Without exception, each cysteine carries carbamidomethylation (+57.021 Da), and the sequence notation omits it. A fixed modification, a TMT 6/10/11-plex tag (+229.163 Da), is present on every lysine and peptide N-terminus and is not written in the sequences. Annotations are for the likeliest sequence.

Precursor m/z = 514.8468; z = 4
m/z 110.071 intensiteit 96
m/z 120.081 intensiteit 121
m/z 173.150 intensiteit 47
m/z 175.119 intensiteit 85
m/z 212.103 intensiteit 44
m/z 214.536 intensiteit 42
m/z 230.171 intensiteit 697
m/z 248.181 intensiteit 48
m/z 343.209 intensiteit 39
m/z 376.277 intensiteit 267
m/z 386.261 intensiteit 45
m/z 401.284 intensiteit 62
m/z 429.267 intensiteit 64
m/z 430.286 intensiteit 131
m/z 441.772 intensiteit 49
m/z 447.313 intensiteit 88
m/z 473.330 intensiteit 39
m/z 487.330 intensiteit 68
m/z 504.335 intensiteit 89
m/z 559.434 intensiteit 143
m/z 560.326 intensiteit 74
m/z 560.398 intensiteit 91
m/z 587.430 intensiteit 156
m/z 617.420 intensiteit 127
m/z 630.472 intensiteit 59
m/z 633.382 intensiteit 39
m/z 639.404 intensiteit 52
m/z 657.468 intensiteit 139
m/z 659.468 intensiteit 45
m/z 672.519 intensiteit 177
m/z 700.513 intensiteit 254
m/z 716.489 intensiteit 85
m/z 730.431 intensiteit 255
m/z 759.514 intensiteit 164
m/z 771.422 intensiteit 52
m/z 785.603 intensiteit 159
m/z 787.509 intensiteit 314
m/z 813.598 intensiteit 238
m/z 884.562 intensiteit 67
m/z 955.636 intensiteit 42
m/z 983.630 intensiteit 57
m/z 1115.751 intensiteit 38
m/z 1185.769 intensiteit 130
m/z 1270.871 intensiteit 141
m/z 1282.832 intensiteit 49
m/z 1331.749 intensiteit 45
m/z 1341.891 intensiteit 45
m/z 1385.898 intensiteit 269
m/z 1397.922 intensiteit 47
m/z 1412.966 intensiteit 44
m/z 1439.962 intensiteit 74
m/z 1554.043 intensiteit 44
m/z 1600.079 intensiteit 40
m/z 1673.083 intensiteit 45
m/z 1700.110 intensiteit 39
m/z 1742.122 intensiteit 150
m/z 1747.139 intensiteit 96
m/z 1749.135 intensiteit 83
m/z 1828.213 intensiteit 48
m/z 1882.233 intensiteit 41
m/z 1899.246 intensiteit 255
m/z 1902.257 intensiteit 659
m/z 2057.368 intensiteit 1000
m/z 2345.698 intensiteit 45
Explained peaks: 230.171 tag ion, 376.277 y1, 504.335 y2, 559.434 a1, 587.430 b1, 617.420 y3, 630.472 a2, 716.489 y4, 759.514 a3, 787.509 b3, 884.562 b4, 955.636 a5, 983.630 b5, 1439.962 b7
Possible peptides: {"KAEPVKVLQK": "almost certain, 99%"}
Molecular formula: C84[13C]16H174N18[15N]4O22 | Precursor error: -0.5 ppm | Backbone bonds with an ion: 8 of 9 | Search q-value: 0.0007 | Source protein: DNA polymerase delta subunit 3 (POLD3, Q15054) | Location: 287-296 | Taxon: Homo sapiens | Order not fixed by the main ion series: A2-E3

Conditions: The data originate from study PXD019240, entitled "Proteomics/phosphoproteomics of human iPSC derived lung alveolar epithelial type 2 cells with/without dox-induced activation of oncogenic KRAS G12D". Origin (species): Homo sapiens. Recorded for this sample: strain: iPSC line with NKX2-1 GFP and SFTPC tdTomato reporters; material: iPSC-derived alveolar epithelial type 2 cells; genotype: doxycycline-inducible KRAS G12D in AAVS1; extract: whole proteome; tmt mix: doxycycline vs vehicle. Digestion of the proteins employed trypsin. Instrument of acquisition: Q Exactive HF-X. The software merged each recognised isotope cluster into one peak at charge 1.